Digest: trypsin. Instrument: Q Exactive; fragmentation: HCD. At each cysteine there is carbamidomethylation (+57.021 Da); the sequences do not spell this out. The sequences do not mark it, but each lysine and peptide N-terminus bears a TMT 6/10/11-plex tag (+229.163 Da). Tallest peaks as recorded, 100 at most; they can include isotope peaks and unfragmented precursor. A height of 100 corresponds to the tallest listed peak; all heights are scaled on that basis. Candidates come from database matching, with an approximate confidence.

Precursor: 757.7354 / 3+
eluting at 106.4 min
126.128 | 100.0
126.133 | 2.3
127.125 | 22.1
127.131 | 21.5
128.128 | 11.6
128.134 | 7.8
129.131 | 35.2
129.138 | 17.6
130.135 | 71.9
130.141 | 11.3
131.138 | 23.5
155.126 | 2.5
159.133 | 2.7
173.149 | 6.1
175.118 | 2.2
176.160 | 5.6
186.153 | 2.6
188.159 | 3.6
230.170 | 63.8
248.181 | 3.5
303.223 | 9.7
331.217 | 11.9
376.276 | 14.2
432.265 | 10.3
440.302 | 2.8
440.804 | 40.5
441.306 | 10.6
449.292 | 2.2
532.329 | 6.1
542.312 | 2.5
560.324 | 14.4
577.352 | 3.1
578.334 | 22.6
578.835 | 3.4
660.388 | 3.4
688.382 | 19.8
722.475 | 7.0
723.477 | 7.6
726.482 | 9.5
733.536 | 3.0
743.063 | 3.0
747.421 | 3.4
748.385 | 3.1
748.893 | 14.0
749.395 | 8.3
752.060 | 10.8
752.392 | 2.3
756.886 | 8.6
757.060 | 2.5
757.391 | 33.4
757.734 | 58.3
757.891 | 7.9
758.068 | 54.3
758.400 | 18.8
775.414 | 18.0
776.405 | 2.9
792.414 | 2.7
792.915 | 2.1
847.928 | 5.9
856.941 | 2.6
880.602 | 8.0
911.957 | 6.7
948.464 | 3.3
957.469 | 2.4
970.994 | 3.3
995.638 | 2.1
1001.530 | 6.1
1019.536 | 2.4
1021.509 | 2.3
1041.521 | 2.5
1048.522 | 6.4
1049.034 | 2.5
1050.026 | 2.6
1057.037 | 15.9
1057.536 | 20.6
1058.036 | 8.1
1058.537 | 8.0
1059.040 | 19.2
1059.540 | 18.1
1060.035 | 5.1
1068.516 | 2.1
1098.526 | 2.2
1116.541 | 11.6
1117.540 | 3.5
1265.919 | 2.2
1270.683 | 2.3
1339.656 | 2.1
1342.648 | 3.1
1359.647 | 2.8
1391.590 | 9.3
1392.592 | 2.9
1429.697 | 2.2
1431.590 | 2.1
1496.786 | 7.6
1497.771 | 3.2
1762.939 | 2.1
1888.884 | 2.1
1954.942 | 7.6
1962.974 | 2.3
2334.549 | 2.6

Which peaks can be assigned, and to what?
reporter ion (126.128); reporter ion (126.133); reporter ion (127.125); reporter ion (127.131); reporter ion (128.128); reporter ion (128.134); reporter ion (129.131); reporter ion (129.138); reporter ion (130.135); reporter ion (130.141); reporter ion (131.138); tag ion (230.170); a1 (303.223); b1 (331.217); y1 (376.276); b2 (432.265); y3++ (440.804); y3++ isotope (441.306); a3 (532.329); b3-H2O (542.312); b3 (560.324); y5++ (578.334); y5++ isotope (578.835); a4 (660.388); b4 (688.382); y2 (733.536); a5 (747.421); y8++ (748.893); y8++ isotope (749.395); precursor-NH3+++ (752.060); precursor-NH3+++ isotope (752.392); precursor+++ (757.734); precursor+++ isotope (758.068); precursor+++ 2nd isotope (758.400); b5 (775.414); y9++ (792.414); y9++ isotope (792.915); y10-NH3++ (847.928); y3 (880.602); y11-NH3++ (911.957); b12++ (948.464); y12++ (970.994); y4 (995.638); b8-H2O (1098.526); b8 (1116.541); b8 isotope (1117.540); y6 (1270.683); b10 (1391.590); b10 isotope (1392.592); y8 (1496.786)

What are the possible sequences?
TTQQSPEDCDFKK [very high, 99%]